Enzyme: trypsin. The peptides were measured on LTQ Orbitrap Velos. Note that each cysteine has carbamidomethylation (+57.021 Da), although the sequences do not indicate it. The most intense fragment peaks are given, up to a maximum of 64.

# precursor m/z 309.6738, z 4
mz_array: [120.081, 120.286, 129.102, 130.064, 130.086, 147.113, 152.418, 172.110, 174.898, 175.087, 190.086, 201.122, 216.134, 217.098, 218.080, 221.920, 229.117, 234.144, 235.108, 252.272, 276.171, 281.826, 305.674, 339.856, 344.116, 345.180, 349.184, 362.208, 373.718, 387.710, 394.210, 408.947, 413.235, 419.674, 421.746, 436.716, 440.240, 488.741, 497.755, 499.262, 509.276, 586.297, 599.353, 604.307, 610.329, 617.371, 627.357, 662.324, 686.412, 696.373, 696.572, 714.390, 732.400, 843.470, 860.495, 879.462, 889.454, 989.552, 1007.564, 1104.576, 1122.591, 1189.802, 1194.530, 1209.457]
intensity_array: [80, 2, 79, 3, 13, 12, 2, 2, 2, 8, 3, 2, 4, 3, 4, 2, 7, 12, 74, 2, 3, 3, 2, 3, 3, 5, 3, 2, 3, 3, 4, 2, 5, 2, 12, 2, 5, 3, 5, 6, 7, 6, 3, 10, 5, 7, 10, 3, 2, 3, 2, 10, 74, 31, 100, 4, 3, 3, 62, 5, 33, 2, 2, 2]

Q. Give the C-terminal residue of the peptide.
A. K, lysine.

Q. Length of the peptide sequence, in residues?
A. It contains 10 residues.

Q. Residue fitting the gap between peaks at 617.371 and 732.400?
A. The interval measures 115.029 and matches aspartate (D), residue mass 115.027.

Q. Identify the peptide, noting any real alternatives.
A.
#1 LDFKDRVQSK | 99%

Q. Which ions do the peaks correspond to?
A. 860.495 = y(7), 120.081 = immonium F, 129.102 = y(1)-H2O, 732.400 = y(6), 1007.564 = y(8), 1122.591 = y(9), 843.470 = y(7)-NH3, 130.086 = y(1)-NH3, 421.746 = y(7)-H2O^2, 234.144 = y(2), 147.113 = y(1), 714.390 = y(6)-H2O, 229.117 = b(2), 617.371 = y(5), 499.262 = int(DRVQ), 1104.576 = y(9)-H2O, 345.180 = y(3)-NH3, 216.134 = y(2)-H2O, 989.552 = y(8)-H2O, 276.171 = int(FK), 201.122 = a(2)